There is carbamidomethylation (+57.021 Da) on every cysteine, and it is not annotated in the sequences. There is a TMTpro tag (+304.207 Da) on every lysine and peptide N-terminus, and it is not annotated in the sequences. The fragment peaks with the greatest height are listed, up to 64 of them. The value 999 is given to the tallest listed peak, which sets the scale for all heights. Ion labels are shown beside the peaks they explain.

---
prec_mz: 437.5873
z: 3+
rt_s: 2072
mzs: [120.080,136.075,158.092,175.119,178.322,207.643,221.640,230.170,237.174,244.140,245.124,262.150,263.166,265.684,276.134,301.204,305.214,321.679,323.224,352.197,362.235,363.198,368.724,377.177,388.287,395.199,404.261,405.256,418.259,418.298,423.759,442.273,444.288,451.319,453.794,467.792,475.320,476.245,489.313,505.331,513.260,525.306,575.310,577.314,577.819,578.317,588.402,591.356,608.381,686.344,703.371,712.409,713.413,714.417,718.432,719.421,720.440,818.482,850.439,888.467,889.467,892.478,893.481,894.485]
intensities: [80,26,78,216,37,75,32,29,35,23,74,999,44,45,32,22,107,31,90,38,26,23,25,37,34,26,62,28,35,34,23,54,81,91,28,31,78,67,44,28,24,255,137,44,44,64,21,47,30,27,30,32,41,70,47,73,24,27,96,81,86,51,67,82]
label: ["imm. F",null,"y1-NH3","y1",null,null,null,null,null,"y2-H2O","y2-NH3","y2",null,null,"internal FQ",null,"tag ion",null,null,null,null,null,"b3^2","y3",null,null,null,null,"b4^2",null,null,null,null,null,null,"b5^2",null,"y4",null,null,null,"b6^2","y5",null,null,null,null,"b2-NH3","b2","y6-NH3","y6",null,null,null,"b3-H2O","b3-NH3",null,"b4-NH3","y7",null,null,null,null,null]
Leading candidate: RFQVVDSR
Reliability: 99%
Other contenders: none found
Modifications: only the fixed ones
Precursor mass error: -2.0 ppm
Intensity explained: 58%
Cleavages seen: 7 of 7
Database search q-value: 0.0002
Protein: 3-mercaptopyruvate sulfurtransferase (MPST, P25325)
Protein positions: 177-184
Organism: Homo sapiens
Measured neutral mass: 1309.740 Da

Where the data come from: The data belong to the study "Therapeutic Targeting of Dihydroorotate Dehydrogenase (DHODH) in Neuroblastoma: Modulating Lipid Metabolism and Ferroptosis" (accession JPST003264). The sample analysed here came from Homo sapiens. Sample conditions: strain: SK-N-BE(2)C; material: cells; medium: DMEM with 10% fetal bovine serum; mixed conditions: Regorafenib vs DMSO vehicle, DHODH shRNA knockdown vs LacZ control; fraction: fraction 7. Protease for the digest: trypsin. Fragmentation: HCD; instrument: Orbitrap Fusion Lumos.